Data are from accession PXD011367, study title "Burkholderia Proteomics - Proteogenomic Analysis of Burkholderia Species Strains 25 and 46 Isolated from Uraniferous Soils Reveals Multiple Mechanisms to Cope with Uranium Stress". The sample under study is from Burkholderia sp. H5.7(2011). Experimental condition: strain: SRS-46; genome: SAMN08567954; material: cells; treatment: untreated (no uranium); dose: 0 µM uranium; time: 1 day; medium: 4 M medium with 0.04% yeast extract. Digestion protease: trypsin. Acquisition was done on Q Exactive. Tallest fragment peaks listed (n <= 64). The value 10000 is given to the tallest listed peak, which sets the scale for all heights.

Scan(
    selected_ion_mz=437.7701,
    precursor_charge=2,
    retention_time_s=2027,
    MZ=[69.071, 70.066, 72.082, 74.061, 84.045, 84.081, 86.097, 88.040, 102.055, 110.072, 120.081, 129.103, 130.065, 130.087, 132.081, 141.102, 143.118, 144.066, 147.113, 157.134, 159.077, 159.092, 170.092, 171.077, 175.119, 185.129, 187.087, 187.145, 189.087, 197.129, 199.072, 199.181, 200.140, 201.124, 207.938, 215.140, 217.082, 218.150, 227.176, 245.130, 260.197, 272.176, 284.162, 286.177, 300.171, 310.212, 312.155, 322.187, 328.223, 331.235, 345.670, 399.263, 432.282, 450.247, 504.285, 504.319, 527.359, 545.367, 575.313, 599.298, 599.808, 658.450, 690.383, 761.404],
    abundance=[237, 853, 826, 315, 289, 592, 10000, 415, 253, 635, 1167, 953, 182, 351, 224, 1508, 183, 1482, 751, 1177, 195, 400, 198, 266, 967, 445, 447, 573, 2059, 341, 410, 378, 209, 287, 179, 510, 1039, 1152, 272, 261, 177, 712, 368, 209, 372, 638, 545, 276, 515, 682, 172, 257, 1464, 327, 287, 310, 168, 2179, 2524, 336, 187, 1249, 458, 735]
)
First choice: DTIITLAK [near certain, 99%]
Molecular formula: C39H71N9O13 | Calculated monoisotopic mass: 873.5171 Da | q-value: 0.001 | Precursor neutral mass: 873.526 Da
Peak labels:
86.097 → imm(L/I)
545.367 → y5
189.087 → a2
432.282 → y4
658.450 → y6
157.134 → int. LA-CO
218.150 → y2
217.082 → b2
129.103 → y1-H2O
147.113 → y1
331.235 → y3
310.212 → int. TII-H2O
84.081 → imm(K-NH3)
187.145 → int. TI-CO
312.155 → b3-H2O
328.223 → int. TII
215.140 → int. TI
185.129 → int. LA
88.040 → a1
199.072 → b2-H2O
199.181 → int. II-CO
130.087 → y1-NH3
197.129 → int. TI-H2O
74.061 → imm(T)
201.124 → y2-NH3
227.176 → int. II
399.263 → int. ITLA
200.140 → y2-H2O
286.177 → int. TLA
527.359 → y5-H2O